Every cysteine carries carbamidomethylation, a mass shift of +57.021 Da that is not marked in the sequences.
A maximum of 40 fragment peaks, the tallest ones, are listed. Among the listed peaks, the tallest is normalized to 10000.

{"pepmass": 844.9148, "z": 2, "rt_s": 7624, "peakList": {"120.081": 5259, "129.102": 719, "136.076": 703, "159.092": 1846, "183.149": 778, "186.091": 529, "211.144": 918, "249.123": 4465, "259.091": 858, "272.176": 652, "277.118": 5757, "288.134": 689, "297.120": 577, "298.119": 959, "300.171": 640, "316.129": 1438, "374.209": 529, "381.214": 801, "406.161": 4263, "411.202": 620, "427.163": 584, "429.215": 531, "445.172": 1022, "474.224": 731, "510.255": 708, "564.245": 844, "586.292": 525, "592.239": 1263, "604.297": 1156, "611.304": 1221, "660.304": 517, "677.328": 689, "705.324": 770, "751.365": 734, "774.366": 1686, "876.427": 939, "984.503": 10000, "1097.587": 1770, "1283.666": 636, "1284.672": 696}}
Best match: FEEWLPIYTEFSK (prob. 99%)
Modified residues: none | Calculated monoisotopic mass: 1687.8134 Da | Error: +1.0 ppm | Explained intensity: 94% | Bond coverage: 8 of 12 | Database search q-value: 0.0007 | Taxon: Nematostella vectensis | Neutral mass: 1687.815 Da | Termini: one end was not made by the enzyme | Residues whose order the peaks leave open: F1-E2, P6-I7, F11-K13
Assignments:
mz,ion
984.503,y8+
277.118,b2+
120.081,F immonium
249.123,a2+
406.161,b3+
159.092,W immonium
1097.587,y9+
774.366,y6+
316.129,internal EW
592.239,b4+
611.304,y5+
604.297,internal PIYTE
445.172,internal EEW
298.119,internal EW-H2O
211.144,internal LP
259.091,internal EE
564.245,a4+
381.214,y3+
183.149,internal LP-CO
705.324,b5+
751.365,internal PIYTEF
129.102,y1-H2O+
510.255,y4+
136.076,Y immonium
1284.672,y10+ iso1
288.134,internal EW-CO
677.328,a5+
272.176,internal WL-CO
300.171,internal WL
1283.666,y10+
411.202,internal EWL-H2O
427.163,internal EEW-H2O
429.215,internal EWL
374.209,internal PIY

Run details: The material is from Nematostella vectensis. Digestion was done with trypsin. Recorded with HCD fragmentation (instrument: Q Exactive).